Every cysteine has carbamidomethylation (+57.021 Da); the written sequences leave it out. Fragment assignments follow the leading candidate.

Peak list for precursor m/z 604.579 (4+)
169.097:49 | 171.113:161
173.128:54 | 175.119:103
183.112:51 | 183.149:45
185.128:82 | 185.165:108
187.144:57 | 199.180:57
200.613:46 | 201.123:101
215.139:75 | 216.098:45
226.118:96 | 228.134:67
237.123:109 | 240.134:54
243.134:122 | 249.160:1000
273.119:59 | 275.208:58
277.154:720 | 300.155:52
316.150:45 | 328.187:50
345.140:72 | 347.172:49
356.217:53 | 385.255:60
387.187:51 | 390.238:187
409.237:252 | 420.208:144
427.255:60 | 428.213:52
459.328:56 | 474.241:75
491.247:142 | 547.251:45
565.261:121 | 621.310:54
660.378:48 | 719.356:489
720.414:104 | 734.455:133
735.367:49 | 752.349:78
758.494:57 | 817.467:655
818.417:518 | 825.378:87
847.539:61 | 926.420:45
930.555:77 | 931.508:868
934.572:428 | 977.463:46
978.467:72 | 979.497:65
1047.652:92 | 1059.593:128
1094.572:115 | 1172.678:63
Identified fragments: {"y8": 934.57, "b2": 171.11, "y6": 734.46, "y9": 1047.65, "y7": 847.54, "y2": 275.21, "y4": 459.33, "b7": 735.37, "b9-H2O": 977.46}
Proposed sequence: AVTGYKDPYTGNTISLFQALKK (confidence 0.90)
Modifications: none; Calculated monoisotopic mass: 2414.2846 Da; Backbone bonds with an ion: 8 of 21; Observed mass: 2414.287 Da; Order not shown by the fragments: A1-V2, T3-D7, P8-T13, F17-Q18, A19-L20

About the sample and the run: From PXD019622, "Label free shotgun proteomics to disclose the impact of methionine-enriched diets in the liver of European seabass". The specimen is from Dicentrarchus labrax. Experimental condition: material: liver; time: 85 days of feeding. Protease used: trypsin. MS/MS acquired on Q Exactive.